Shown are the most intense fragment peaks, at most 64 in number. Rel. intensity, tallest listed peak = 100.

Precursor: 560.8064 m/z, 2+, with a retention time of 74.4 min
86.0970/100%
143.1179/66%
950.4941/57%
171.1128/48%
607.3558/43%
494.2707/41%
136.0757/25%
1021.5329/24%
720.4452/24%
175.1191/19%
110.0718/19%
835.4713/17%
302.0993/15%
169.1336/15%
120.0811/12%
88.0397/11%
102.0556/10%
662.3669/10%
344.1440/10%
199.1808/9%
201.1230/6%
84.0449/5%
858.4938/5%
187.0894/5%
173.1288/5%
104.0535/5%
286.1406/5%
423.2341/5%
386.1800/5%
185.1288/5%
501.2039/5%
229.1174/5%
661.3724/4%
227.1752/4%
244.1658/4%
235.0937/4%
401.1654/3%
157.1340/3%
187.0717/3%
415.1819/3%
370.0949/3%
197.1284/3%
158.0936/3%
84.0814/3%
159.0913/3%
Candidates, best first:
1) VADDLLATFR: 99%
Mods: none; Monoisotopic mass: 1119.5924 Da; Bonds covered: 8 of 9; Order taken from the database: T8-F9
Fragment annotation:
- 86.10: L/I immonium
- 88.04: D immonium
- 120.08: F immonium
- 143.12: a2
- 157.13: int LA-CO
- 158.09: y1-NH3
- 171.11: b2
- 175.12: y1
- 185.13: int LA
- 187.07: int AD
- 199.18: int LL-CO
- 201.12: int DL-CO
- 227.18: int LL
- 229.12: int DL
- 286.14: b3
- 302.10: int ADD
- 344.14: int DDL
- 401.17: b4
- 415.18: int ADDL
- 423.23: y3
- 494.27: y4
- 607.36: y5
- 720.45: y6
- 835.47: y7
- 950.49: y8
- 1021.53: y9

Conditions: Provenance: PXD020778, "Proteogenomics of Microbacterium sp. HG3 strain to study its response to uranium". The sample comes from Microbacterium sp. Sample conditions: strain: HG3. For digestion, trypsin was used. Acquisition instrument: Q Exactive HF.